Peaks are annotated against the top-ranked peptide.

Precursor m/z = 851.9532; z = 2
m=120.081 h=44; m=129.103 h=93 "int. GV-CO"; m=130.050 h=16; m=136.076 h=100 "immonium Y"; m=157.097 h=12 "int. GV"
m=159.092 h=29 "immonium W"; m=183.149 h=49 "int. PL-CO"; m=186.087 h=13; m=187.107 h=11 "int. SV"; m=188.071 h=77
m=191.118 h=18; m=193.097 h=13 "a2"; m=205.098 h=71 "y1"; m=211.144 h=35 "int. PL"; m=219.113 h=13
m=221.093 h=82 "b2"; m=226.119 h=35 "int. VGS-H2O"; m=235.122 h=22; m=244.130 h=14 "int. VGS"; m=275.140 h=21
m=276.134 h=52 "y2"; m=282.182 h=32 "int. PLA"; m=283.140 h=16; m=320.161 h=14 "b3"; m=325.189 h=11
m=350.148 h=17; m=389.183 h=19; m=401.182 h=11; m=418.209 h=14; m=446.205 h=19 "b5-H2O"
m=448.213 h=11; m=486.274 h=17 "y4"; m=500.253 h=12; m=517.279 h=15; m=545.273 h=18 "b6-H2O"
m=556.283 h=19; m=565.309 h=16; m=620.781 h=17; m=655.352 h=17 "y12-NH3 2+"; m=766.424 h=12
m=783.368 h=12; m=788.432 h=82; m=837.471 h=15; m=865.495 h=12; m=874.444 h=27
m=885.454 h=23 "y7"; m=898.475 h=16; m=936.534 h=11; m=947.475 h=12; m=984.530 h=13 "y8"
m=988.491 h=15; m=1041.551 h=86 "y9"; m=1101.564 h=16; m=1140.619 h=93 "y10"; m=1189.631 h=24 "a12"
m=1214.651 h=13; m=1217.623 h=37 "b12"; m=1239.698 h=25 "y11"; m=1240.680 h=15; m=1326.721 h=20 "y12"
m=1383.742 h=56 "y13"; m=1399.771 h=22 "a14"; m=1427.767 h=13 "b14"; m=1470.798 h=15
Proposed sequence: YGVGSVVGVRNEPLAW (prob. 99%)
Mods: none
Mass error: +4.7 ppm
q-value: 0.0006
Protein match: Lipoprotein (NITMOv2_3178, A0A0K2GG27)
Position in protein: 50-65
Taxon: Nitrospira moscoviensis
Precursor neutral mass: 1701.892 Da

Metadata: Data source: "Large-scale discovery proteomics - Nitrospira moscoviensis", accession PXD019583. Species of origin: Nitrospira moscoviensis. Digestion of the proteins employed chymotrypsin. The data come from Q Exactive.